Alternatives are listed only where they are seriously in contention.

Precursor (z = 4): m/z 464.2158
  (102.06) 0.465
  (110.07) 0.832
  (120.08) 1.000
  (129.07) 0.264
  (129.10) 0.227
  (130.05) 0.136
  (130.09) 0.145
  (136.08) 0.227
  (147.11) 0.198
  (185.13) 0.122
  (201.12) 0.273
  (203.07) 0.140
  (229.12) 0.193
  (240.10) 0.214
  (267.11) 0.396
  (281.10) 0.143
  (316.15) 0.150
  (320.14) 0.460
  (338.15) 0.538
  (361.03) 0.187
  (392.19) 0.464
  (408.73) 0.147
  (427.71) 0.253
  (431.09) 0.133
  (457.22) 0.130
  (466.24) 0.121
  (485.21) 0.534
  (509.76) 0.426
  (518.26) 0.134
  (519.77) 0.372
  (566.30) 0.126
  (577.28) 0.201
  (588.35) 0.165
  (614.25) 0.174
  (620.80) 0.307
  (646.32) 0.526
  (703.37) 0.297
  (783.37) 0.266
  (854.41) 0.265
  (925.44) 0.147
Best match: HEAFESDLAAHQDRVE 0.99
Formula: C78H116N24O29
Share of listed intensity explained: 71%
Backbone bonds with an ion: 11 of 15
Fragment annotation:
  102.06 immonium E
  110.07 immonium H
  120.08 immonium F
  130.05 y1-H2O
  185.13 internal LA
  203.07 internal SD
  229.12 y2-H2O
  267.11 b2
  316.15 internal SDL
  320.14 b3-H2O
  338.15 b3
  392.19 y6^2+
  427.71 y7^2+
  457.22 y12^3+
  485.21 b4
  518.26 y4
  519.77 y9^2+
  577.28 y10^2+
  614.25 b5
  620.80 y11^2+
  646.32 y5
  783.37 y6
  854.41 y7
  925.44 y8

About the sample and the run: Sample from Homo sapiens. Conditions of this sample: method: Q Exactive, LC-MS/MS. Fragmentation: HCD.